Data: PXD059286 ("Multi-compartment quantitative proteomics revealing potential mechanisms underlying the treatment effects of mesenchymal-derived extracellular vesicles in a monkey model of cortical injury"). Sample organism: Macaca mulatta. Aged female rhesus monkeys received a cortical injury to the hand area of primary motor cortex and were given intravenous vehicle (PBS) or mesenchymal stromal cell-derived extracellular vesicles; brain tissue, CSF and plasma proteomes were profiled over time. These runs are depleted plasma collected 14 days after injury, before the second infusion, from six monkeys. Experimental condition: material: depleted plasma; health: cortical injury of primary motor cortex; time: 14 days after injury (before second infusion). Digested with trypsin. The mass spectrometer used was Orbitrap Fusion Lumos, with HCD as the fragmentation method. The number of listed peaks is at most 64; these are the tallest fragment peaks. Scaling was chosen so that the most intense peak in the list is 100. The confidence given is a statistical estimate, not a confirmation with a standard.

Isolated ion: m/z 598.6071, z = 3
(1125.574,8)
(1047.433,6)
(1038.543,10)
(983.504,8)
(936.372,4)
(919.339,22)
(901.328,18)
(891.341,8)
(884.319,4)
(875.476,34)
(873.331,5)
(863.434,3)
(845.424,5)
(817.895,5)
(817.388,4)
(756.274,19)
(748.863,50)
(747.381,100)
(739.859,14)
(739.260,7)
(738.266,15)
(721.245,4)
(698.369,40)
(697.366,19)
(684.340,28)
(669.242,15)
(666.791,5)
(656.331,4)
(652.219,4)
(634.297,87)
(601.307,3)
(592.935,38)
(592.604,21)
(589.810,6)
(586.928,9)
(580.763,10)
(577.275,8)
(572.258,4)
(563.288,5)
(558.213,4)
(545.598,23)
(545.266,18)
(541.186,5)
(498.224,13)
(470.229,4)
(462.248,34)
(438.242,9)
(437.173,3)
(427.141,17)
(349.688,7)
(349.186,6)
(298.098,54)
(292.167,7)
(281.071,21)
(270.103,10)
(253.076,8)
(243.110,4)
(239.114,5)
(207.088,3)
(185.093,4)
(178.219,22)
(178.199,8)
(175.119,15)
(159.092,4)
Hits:
- C(cam)HEGGQSYKIGDTWR - 99%
PTMs: carbamidomethylation on C1
Chemical formula: C76H112N24O25S
Matched intensity: 76%
Protein: Fibronectin (FN1, G7N8U7)
Order taken from the database: T13-W14
Peak annotations:
m/z 175.119: y(1)
m/z 462.248: y(3)
m/z 577.275: y(4)
m/z 634.297: y(5)
m/z 747.381: y(6)
m/z 875.476: y(7)
m/z 438.242: y(7)^2
m/z 1038.543: y(8)
m/z 1125.574: y(9)
m/z 563.288: y(9)^2
m/z 684.340: y(12)^2
m/z 748.863: y(13)^2
m/z 817.388: y(14)^2
m/z 545.266: y(14)^3
m/z 298.098: b(2)
m/z 427.141: b(3)
m/z 541.186: b(5)
m/z 669.242: b(6)
m/z 756.274: b(7)
m/z 919.339: b(8)
m/z 1047.433: b(9)
m/z 580.763: b(10)^2
m/z 666.791: b(12)^2
m/z 739.859: y(13)-H2O^2
m/z 652.219: b(6)-NH3
m/z 738.266: b(7)-H2O
m/z 901.328: b(8)-H2O
m/z 270.103: a(2)
m/z 891.341: a(8)
m/z 592.604: precursor-H2O^3
m/z 592.935: precursor-NH3^3
m/z 243.110: internal GGQ
m/z 292.167: internal YK
m/z 159.092: immonium W
m/z 545.598: y(14)^3 isotope
m/z 817.895: y(14)^2 isotope